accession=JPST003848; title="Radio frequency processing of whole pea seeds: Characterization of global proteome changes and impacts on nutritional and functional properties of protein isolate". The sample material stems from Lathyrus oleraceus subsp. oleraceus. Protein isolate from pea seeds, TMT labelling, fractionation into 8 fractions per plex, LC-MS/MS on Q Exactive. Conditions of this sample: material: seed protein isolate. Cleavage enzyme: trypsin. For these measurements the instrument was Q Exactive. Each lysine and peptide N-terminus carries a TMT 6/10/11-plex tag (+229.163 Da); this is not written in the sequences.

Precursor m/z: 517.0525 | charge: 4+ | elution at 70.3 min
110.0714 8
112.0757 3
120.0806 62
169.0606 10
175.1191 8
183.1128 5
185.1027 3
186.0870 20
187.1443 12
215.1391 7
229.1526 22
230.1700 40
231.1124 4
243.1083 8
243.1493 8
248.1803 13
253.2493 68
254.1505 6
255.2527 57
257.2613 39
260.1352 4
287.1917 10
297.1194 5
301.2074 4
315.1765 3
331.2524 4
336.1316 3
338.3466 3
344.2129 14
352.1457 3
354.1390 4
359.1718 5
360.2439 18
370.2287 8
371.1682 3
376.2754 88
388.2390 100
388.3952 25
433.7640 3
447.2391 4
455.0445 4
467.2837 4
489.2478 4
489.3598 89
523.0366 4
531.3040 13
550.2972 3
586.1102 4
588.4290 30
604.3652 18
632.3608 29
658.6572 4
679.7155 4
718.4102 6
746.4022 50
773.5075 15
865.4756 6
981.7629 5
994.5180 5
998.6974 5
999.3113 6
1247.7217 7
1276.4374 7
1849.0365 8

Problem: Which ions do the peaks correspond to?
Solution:
* 376.28 = y1 +K
* 489.36 = y2 +I
* 588.43 = y3 +V
* 773.51 = y5 +GQ
* 287.19 = b1 +G
* 388.24 = b2 +T
* 632.36 = b4 +PF
* 746.40 = b5 +N
* 994.52 = b7 +FT
* 370.23 = b2-H2O
* 467.28 = b3-H2O
* 360.24 = a2
* 604.37 = a4
* 718.41 = a5
* 186.09 = internal GQ
* 187.14 = internal TL-CO
* 215.14 = internal TL
* 243.11 = internal GQG
* 359.17 = internal PFN
* 371.17 = internal GQGQ
* 120.08 = imm. F
* 230.17 = intact tag

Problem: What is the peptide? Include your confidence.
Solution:
- GTPFNFTLGQGQVIK (99%)

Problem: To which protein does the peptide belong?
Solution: peptidylprolyl isomerase (KIW84_046116, A0A9D4XQM5, Pisum sativum), residues 82 to 96.

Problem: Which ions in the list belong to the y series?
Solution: y1, y2, y3 and y5.